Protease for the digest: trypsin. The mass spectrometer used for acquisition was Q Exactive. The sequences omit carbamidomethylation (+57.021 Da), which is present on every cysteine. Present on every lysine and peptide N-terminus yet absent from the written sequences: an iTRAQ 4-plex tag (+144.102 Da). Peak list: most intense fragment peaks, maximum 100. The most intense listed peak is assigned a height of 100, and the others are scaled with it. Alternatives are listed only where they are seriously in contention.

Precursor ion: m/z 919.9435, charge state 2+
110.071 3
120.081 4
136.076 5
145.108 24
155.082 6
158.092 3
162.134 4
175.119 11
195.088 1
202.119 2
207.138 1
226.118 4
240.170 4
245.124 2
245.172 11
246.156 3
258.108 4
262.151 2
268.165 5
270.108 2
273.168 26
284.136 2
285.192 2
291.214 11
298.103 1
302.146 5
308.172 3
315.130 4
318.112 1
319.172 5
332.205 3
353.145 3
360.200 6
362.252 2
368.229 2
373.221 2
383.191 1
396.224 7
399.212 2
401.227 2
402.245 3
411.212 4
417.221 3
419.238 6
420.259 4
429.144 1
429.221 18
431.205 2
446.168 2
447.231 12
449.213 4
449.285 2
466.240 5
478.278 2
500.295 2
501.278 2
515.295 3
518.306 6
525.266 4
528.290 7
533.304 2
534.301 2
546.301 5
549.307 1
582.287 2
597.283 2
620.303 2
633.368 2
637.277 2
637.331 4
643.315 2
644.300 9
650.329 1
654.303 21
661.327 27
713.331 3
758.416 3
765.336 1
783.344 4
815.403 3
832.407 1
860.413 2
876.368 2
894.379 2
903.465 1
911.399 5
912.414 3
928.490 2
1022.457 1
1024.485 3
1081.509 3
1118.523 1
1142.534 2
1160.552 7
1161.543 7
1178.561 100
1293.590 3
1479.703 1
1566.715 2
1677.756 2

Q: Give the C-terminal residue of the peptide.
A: R, arginine.

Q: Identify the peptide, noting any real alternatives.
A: QSSVDPGIQEGMFGSR
Match probability: 99%

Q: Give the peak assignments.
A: {"1178.561": "y11", "661.327": "b5", "273.168": "b1", "145.108": "cleaved tag", "654.303": "y6", "429.221": "b3-H2O", "447.231": "b3", "245.172": "a1", "175.119": "y1", "644.300": "b5-NH3", "1161.543": "y11-NH3", "1160.552": "y11-H2O", "528.290": "b4-H2O", "396.224": "internal-PGIQ", "360.200": "b2", "518.306": "a4", "419.238": "a3", "155.082": "internal-PG", "911.399": "y8", "319.172": "y3", "302.146": "y3-NH3", "268.165": "internal-PGI", "466.240": "y4", "546.301": "b4", "449.213": "y4-NH3", "315.130": "internal-QEG", "525.266": "internal-PGIQE", "120.081": "immonium F", "783.344": "y7", "258.108": "internal-QE", "815.403": "b7", "1293.590": "y12", "1081.509": "y10", "158.092": "y1-NH3", "332.205": "a2", "1024.485": "y9", "270.108": "internal-DPG", "643.315": "b5-H2O", "894.379": "y8-NH3", "582.287": "internal-PGIQEG", "1566.715": "y15", "262.151": "y2", "928.490": "b8", "637.277": "y6-NH3", "245.124": "y2-NH3", "446.168": "internal-QEGM", "597.283": "y5", "383.191": "internal-DPGI", "318.112": "internal-EGM", "1479.703": "y14", "765.336": "y7-H2O"}

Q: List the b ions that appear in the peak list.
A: b1, b2, b3, b4, b5, b7 and b8.

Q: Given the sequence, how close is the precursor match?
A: The calculated m/z equals 919.9448; accordingly, the error equals -1.4 ppm.

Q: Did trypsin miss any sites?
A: The peptide contains none.

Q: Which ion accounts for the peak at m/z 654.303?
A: The peak at m/z 654.303 belongs to y6, i.e. the last 6 residues (GMFGSR), charge 1+.